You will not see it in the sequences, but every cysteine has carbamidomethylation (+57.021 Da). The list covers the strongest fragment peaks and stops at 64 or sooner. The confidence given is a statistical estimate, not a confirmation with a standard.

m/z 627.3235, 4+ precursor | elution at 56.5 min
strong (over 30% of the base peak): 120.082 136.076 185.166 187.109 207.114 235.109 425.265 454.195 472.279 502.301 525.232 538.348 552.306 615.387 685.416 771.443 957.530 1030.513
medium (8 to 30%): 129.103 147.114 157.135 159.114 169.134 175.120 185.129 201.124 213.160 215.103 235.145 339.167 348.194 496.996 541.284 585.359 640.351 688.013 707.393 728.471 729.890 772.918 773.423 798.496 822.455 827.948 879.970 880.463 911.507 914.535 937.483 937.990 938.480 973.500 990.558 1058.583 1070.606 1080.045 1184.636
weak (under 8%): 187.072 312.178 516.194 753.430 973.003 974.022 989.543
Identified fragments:
136.076 → imm. Y
235.109 → b2
207.114 → a2
1030.513 → y17++
685.416 → y5
185.166 → internal LV-CO
425.265 → y3
538.348 → y4
120.082 → imm. F
187.109 → internal VD-CO
502.301 → internal QIFL
348.194 → b3
773.423 → y12++ 13C
772.918 → y12++
937.990 → y15++ 13C
175.120 → y1
798.496 → y6
213.160 → internal LV
937.483 → y15++
1080.045 → y18++
822.455 → y13++
879.970 → y14++
1184.636 → y9
707.393 → y11++
185.129 → internal AL
157.135 → internal AL-CO
215.103 → internal VD
312.178 → y2
187.072 → internal DA
973.003 → y16++
Top hit: YALVDADDVMTKEEQIFLLHR - 0.99
Mods: none
Mass error: +3.0 ppm
Explained intensity: 54%
Precursor neutral mass: 2505.265 Da
Order not fixed by the main ion series: Y1-A2, T11-K12, E13-Q15

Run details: Organism: Homo sapiens. How were the ions fragmented? By HCD.